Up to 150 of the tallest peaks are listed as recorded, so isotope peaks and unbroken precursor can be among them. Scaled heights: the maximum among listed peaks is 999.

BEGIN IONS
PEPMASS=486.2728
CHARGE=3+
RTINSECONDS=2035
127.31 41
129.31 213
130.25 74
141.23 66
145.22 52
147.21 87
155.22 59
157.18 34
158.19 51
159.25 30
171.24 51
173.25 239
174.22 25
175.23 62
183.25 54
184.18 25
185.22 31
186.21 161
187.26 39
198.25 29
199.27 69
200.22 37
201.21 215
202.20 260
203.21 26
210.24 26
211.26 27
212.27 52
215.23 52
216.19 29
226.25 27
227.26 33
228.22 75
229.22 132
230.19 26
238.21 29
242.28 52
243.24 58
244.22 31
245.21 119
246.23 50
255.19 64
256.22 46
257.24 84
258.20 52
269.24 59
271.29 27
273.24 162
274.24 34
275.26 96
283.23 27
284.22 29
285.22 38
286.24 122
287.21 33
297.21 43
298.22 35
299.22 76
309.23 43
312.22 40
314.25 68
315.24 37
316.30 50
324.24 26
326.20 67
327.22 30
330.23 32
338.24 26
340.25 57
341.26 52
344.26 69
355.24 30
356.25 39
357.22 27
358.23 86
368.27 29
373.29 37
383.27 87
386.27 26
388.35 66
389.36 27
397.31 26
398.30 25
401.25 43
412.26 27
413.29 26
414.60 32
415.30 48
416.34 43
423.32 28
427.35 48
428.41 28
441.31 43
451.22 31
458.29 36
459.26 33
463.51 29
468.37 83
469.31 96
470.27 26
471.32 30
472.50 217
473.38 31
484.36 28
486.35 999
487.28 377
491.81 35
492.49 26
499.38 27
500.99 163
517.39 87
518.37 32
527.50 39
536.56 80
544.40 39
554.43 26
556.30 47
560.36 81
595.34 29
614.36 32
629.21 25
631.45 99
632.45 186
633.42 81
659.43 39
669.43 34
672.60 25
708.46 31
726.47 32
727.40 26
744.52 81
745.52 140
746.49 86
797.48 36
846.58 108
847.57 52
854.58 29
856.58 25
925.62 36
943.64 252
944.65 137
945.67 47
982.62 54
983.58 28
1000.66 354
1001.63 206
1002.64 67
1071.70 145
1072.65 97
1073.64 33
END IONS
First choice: ISGGAAGPTIDELKK, confident
Modified residues: none | Elemental formula: C63H109N17O22 | Precursor error: +2.2 ppm | Cleavages seen: 12 of 14 | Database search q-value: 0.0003 | Species: Trypanosoma brucei
Labelled peaks:
y9	1000.66
y8	943.64
a2	173.25
y8++	472.50
b2	201.21
y9 isotope	1001.63
y5	632.45
y9++	500.99
y10	1071.70
y6	745.52
y8 isotope	944.65
y7	846.58
y10 isotope	1072.65
y2	275.26
y4	517.39
y1	147.21
y10+++ or a5	358.23
y6 isotope	746.49
y2-H2O	257.24
y5 isotope	633.42
y10++	536.56
y3	388.35
y7 isotope	847.57
y4 isotope	518.37
b5-H2O	368.27
y4-H2O	499.38
b5	386.27
y13++	629.21
y14++	672.60

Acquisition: In terms of species, the sample is from Trypanosoma brucei. Sample conditions: strain: procyclic form 29-13; material: mitochondrial extract; extract: streptavidin pulldown of biotinylated proteins; genotype: RESC6-TurboID, RESC14 RNAi. The protein sample was treated with trypsin for digestion. Spectra from Orbitrap Fusion Lumos, fragmentation method HCD. The fragment scans are low resolution (about ±0.5 m/z).